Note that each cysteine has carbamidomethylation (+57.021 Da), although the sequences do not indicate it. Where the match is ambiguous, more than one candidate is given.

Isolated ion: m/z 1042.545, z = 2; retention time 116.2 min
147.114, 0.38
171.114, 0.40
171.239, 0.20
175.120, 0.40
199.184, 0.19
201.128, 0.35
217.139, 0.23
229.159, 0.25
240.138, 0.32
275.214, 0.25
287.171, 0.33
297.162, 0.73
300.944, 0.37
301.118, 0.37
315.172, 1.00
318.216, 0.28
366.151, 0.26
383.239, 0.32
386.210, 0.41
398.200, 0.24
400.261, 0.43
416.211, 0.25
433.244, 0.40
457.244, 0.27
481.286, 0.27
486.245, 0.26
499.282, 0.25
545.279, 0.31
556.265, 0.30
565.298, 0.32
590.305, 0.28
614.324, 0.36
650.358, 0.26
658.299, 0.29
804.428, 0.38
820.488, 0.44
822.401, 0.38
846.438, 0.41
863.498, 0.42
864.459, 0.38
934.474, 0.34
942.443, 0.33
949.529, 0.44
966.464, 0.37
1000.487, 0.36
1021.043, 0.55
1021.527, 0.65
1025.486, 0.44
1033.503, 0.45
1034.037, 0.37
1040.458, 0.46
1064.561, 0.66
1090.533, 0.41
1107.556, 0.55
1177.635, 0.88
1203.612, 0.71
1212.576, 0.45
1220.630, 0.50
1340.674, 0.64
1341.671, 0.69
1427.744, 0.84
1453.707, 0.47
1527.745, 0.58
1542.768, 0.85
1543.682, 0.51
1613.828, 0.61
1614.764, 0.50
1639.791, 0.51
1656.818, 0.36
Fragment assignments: y1 = 147.114, b2 = 171.114, a4 = 287.171, b4-18 = 297.162, b4 = 315.172, y2 = 318.216, y3-17 = 416.211, y3 = 433.244, b6-18 = 481.286, b6 = 499.282, y9-18^2+ = 545.279, b7 = 614.324, y7 = 863.498, prec-17^2+ = 1034.037, y9-17 = 1090.533, y9 = 1107.556, y10-17 = 1203.612, y10 = 1220.630, y12-17 = 1453.707, y14-17 = 1639.791, y14 = 1656.818
Candidate: LGGSLADSYLDEGFLLDK[+43.0058]K
Confidence: 0.45
Competing matches: LGGSLADSYLDEGFLLDKK[+43.0058] (0.10); something unlisted (0.45)
Observed mass: 2083.075 Da

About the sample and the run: Origin (species): Homo sapiens. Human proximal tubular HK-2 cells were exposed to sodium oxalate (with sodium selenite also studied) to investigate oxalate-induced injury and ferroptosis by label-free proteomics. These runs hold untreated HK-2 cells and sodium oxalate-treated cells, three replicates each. Proteins were cut into peptides with trypsin. Acquisition: HCD on Q Exactive.